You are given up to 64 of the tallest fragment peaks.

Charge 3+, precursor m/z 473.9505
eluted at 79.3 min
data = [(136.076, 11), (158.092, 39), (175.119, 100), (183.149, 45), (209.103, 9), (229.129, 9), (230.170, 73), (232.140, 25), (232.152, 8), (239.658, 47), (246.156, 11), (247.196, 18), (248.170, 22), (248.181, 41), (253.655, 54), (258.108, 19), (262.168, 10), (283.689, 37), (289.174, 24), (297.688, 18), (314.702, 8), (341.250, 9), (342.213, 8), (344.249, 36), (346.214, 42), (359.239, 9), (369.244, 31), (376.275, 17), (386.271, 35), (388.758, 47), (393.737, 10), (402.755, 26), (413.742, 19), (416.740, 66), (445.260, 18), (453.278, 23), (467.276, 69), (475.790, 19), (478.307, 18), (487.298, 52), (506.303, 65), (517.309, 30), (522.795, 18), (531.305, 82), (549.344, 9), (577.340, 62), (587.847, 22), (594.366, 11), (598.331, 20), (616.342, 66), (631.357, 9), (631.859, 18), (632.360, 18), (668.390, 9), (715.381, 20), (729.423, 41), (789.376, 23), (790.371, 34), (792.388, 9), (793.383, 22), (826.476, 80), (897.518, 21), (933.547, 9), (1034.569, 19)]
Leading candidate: [TMT6plex]-RHAPIEQLAR (near certain)
Matched intensity: 60%
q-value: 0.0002
Protein's organism: Homo sapiens
Neutral mass: 1418.830 Da
Order not shown by the fragments: none
Ion assignments: {"y1+": 175.12, "b7++": 531.31, "y7+": 826.48, "intact tag": 230.17, "b6++": 467.28, "y5+": 616.34, "b2-NH3+": 506.30, "b3-NH3+": 577.34, "b2-NH3++": 253.66, "y4+": 487.30, "b4++": 346.21, "y6+": 729.42, "y1-NH3+": 158.09, "b1+": 386.27, "b5++": 402.76, "b3-NH3++": 289.17, "b8++": 587.85, "y8+": 897.52, "y5-H2O+": 598.33, "y9+": 1034.57, "int(EQ)": 258.11, "y7++": 413.74, "b7-NH3++": 522.80, "b3++": 297.69, "b3+": 594.37, "y2+": 246.16, "b2++": 262.17, "y3+": 359.24, "int(HA)": 209.10, "y2-NH3+": 229.13, "b6+": 933.55, "y3-NH3+": 342.21}

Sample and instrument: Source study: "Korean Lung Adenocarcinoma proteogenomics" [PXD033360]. The sample was obtained from Homo sapiens. Sample conditions: material: lung tissue; clinical group: never-smoker lung adenocarcinoma without EGFR or ALK alteration; extract: tryptic peptides, high-pH reversed-phase fraction, global proteome; fraction: 10. The proteins underwent trypsin digestion. Instrument: Q Exactive (fragmentation by HCD).